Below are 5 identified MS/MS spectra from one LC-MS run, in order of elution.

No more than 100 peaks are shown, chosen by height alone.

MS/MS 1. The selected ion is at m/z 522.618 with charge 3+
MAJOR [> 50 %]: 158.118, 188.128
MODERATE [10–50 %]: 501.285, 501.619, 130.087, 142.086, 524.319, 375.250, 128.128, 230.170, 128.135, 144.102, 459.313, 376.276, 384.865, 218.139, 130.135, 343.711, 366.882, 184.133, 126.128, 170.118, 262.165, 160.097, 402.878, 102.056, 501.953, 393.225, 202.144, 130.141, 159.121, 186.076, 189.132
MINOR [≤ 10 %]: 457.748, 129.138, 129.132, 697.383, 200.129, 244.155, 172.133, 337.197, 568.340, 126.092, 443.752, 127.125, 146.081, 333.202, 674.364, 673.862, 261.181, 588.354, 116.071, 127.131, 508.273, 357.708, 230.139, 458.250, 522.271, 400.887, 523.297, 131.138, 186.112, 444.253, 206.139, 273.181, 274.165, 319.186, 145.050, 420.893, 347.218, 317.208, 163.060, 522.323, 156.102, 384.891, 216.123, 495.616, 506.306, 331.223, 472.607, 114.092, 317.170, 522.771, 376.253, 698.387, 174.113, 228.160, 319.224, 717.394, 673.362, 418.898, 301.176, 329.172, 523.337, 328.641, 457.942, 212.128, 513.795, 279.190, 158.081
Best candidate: [TMT6plex]-RAQEAEEM[Oxidation]K[TMT6plex]
How sure: probable
PTMs: a TMT 6/10/11-plex tag on the N-terminus, oxidation on M8 and a TMT 6/10/11-plex tag on K9; Intensity explained: 30%; Measured neutral mass: 1564.832 Da; Residues the ladder does not order: R1-E4, E7-M8
What each peak is:
102.056,imm E
126.128,tag reporter
127.125,tag reporter
127.131,tag reporter
128.128,tag reporter
128.135,tag reporter
129.132,tag reporter
129.138,tag reporter
130.135,tag reporter
130.141,tag reporter
131.138,tag reporter
230.170,whole tag
357.708,b4^2
376.276,y1
393.225,b5^2
457.748,b6^2
458.250,b6^2 M+1
459.313,y2-CH4SO
501.285,precursor-CH4SO^3
501.619,precursor-CH4SO^3 M+1
501.953,precursor-CH4SO^3 M+2
568.340,b3-NH3
588.354,y3-CH4SO
697.383,b4-NH3
698.387,b4-NH3 M+1
717.394,y4-CH4SO

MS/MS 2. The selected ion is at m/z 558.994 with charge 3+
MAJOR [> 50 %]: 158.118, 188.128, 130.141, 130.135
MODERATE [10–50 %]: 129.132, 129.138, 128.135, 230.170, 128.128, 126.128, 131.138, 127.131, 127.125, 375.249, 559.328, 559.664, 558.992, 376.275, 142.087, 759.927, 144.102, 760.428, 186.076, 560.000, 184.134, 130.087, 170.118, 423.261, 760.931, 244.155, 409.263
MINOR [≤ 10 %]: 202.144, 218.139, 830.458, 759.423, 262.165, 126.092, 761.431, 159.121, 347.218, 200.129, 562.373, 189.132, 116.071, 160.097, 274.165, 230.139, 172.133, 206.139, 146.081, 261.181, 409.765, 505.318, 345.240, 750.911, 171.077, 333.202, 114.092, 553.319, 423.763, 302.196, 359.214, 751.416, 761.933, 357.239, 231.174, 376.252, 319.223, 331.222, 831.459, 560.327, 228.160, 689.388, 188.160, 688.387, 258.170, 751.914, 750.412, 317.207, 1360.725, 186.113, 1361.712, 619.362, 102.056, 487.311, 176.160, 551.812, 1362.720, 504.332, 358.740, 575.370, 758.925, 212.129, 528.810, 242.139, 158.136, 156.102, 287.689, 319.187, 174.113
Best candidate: [TMT6plex]-EK[TMT6plex]EPNNEK[TMT6plex]
How sure: probable
PTMs: a TMT 6/10/11-plex tag on the N-terminus, a TMT 6/10/11-plex tag on K2 and a TMT 6/10/11-plex tag on K8; Intensity explained: 50%; Measured neutral mass: 1673.960 Da; Residues the ladder does not order: P4-N5
What each peak is:
102.056,imm E
126.128,tag reporter
127.125,tag reporter
127.131,tag reporter
128.128,tag reporter
128.135,tag reporter
129.132,tag reporter
129.138,tag reporter
130.135,tag reporter
130.141,tag reporter
131.138,tag reporter
230.170,whole tag
231.174,whole tag M+1
244.155,y2-H2O^2
331.222,a1
358.740,b2^2
359.214,b1
376.275,y1
423.261,b3^2
423.763,b3^2 M+1
487.311,y2-H2O
505.318,y2
528.810,b5^2
553.319,precursor-NH3^3
558.992,precursor^3
559.328,precursor^3 M+1
559.664,precursor^3 M+2
560.000,precursor^3 M+3
619.362,y3
830.458,y5
831.459,y5 M+1

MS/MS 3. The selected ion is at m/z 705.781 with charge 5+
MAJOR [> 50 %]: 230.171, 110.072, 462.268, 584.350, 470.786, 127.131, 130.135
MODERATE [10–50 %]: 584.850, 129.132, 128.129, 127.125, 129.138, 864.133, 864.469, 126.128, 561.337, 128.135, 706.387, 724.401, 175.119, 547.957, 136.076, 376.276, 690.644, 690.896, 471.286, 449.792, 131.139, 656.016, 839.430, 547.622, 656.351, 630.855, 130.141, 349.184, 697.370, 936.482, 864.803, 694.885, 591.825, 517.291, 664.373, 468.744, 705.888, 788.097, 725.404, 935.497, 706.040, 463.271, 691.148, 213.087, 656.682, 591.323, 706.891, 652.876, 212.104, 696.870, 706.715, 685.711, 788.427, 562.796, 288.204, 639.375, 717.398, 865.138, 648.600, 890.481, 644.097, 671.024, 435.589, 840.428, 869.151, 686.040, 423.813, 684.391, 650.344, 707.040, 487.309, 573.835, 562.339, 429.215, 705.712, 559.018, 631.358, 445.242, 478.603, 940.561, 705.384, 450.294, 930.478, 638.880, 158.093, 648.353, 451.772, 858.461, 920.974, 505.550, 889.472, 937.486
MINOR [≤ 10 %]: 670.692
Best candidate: [TMT6plex]-HK[TMT6plex]TDLNHENLK[TMT6plex]GGDDLDPNYVLSSR
How sure: confident
PTMs: a TMT 6/10/11-plex tag on the N-terminus, a TMT 6/10/11-plex tag on K2 and a TMT 6/10/11-plex tag on K11; Intensity explained: 57%; Measured neutral mass: 3523.869 Da; Residues the ladder does not order: H1-D4, L5-N6, N9-D15, L16-D17, P18-N19
What each peak is:
110.072,imm H
126.128,tag reporter
127.125,tag reporter
127.131,tag reporter
128.129,tag reporter
128.135,tag reporter
129.132,tag reporter
129.138,tag reporter
130.135,tag reporter
130.141,tag reporter
131.139,tag reporter
136.076,imm Y
158.093,y1-NH3
175.119,y1
230.171,whole tag
349.184,y3
435.589,b7^3
445.242,y4-NH3
462.268,y4
463.271,y4 M+1
470.786,b4^2
471.286,b4^2 M+1
478.603,b8^3
561.337,y5
562.339,y5 M+1
584.350,b6^2
584.850,b6^2 M+1
652.876,b7^2
717.398,b8^2
724.401,y6
725.404,y6 M+1
788.097,b15^3
788.427,b15^3 M+1
864.133,b17^3
864.469,b17^3 M+1
864.803,b17^3 M+2
865.138,b17^3 M+3
935.497,y8
940.561,b4

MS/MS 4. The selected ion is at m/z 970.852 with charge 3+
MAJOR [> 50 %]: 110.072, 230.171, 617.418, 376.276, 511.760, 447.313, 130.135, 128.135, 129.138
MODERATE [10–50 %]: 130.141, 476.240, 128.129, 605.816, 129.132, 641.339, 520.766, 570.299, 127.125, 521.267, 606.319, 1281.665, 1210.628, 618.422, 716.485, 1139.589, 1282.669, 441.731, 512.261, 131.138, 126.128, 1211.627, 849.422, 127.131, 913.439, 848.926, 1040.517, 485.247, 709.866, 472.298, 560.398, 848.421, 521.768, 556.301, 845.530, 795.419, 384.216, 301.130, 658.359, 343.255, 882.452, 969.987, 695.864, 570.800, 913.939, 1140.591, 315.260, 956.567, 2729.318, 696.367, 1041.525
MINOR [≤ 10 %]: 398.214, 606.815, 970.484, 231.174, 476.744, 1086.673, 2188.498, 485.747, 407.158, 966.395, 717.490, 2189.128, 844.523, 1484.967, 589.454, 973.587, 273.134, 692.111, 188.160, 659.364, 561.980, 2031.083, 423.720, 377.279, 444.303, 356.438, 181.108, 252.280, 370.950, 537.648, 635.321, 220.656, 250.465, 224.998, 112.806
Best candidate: [TMT6plex]-LEEGHSSAVAAHYNELQEVGLAK[TMT6plex]
How sure: confident
PTMs: a TMT 6/10/11-plex tag on the N-terminus and a TMT 6/10/11-plex tag on K23; Intensity explained: 87%; Measured neutral mass: 2909.534 Da; Residues the ladder does not order: E3-G4, Y13-N14
What each peak is:
110.072,imm H
126.128,tag reporter
127.125,tag reporter
127.131,tag reporter
128.129,tag reporter
128.135,tag reporter
129.132,tag reporter
129.138,tag reporter
130.135,tag reporter
130.141,tag reporter
131.138,tag reporter
230.171,whole tag
231.174,whole tag M+1
273.134,HY-CO internal
301.130,HY internal
315.260,a1
343.255,b1
376.276,y1
377.279,y1 M+1
398.214,b5^2
407.158,YNE internal
441.731,b6^2
444.303,a2
447.313,y2
472.298,b2
476.240,b7-H2O^2
476.744,b7-H2O^2 M+1
485.247,b7^2
485.747,b7^2 M+1
511.760,b8-H2O^2
512.261,b8-H2O^2 M+1
520.766,b8^2
521.267,b8^2 M+1
521.768,b8^2 M+2
560.398,y3
570.299,b9^2
570.800,b9^2 M+1
605.816,b10^2
606.319,b10^2 M+1
606.815,b10^2 M+2
617.418,y4
618.422,y4 M+1
641.339,b11^2
658.359,b4
659.364,b4 M+1
709.866,b12^2
716.485,y5
717.490,y5 M+1
795.419,b5
845.530,y6
848.421,b14^2
848.926,b14^2 M+1
849.422,b14^2 M+2
882.452,b6
956.567,y7-NH3
973.587,y7
1040.517,b8
1041.525,b8 M+1
1086.673,y8
1139.589,b9
1140.591,b9 M+1
1210.628,b10
1211.627,b10 M+1
1281.665,b11
1282.669,b11 M+1

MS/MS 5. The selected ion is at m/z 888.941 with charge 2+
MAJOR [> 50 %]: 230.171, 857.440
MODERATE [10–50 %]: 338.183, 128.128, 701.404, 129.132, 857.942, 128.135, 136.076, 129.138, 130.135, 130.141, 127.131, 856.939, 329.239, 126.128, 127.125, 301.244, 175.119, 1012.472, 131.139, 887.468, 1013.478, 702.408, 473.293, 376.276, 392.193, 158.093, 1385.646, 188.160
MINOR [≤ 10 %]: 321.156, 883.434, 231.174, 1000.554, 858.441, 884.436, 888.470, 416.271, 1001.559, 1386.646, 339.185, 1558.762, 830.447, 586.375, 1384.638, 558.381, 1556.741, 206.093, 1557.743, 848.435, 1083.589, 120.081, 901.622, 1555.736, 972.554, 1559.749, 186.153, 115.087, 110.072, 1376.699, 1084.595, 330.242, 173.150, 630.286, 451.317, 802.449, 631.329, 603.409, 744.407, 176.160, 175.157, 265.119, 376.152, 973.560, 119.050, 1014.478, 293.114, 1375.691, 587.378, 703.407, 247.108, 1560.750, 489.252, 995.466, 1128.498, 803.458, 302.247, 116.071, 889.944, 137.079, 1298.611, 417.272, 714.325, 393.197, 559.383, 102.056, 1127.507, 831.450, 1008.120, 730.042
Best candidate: [TMT6plex]-VSGLDEGLM[Oxidation]YEYR
How sure: confident
PTMs: a TMT 6/10/11-plex tag on the N-terminus and oxidation on M9; Intensity explained: 84%; Measured neutral mass: 1775.867 Da; Residues the ladder does not order: G7-L8, Y10-E11
What each peak is:
102.056,imm E
126.128,tag reporter
127.125,tag reporter
127.131,tag reporter
128.128,tag reporter
128.135,tag reporter
129.132,tag reporter
129.138,tag reporter
130.135,tag reporter
130.141,tag reporter
131.139,tag reporter
136.076,imm Y
137.079,imm Y M+1
158.093,y1-NH3
175.119,y1
230.171,whole tag
231.174,whole tag M+1
301.244,a1
302.247,a1 M+1
321.156,y2-NH3
329.239,b1
330.242,b1 M+1
338.183,y2
339.185,y2 M+1
416.271,b2
417.272,b2 M+1
473.293,b3
558.381,a4
559.383,a4 M+1
586.375,b4
587.378,b4 M+1
630.286,y4
701.404,b5
702.408,b5 M+1
703.407,b5 M+2
802.449,a6
803.458,a6 M+1
830.447,b6
831.450,b6 M+1
856.939,precursor-CH4SO^2
857.440,precursor-CH4SO^2 M+1
857.942,precursor-CH4SO^2 M+2
858.441,precursor-CH4SO^2 M+3
883.434,y7-CH4SO
884.436,y7-CH4SO M+1
972.554,a8
973.560,a8 M+1
1000.554,b8
1001.559,b8 M+1
1012.472,y8-CH4SO
1013.478,y8-CH4SO M+1
1014.478,y8-CH4SO M+2
1083.589,b9-CH4SO
1084.595,b9-CH4SO M+1
1127.507,y9-CH4SO
1375.691,b11-CH4SO
1384.638,y12-CH4SO
1385.646,y12-CH4SO M+1
1386.646,y12-CH4SO M+2

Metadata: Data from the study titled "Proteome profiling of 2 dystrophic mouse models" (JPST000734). The sample material stems from Mus musculus. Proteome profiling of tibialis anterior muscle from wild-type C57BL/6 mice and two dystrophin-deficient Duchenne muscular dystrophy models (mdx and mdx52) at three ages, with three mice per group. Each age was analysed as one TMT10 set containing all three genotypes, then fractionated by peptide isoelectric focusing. Conditions of this sample: strain: C57BL/6 background; material: tibialis anterior muscle; health: mixed: healthy and Duchenne muscular dystrophy models; time: 16 weeks of age; multiplexed genotypes: wild type, mdx, mdx52 (3 mice each); fraction: IEF fraction 72. The proteins underwent trypsin digestion. These are HCD spectra acquired on Q Exactive.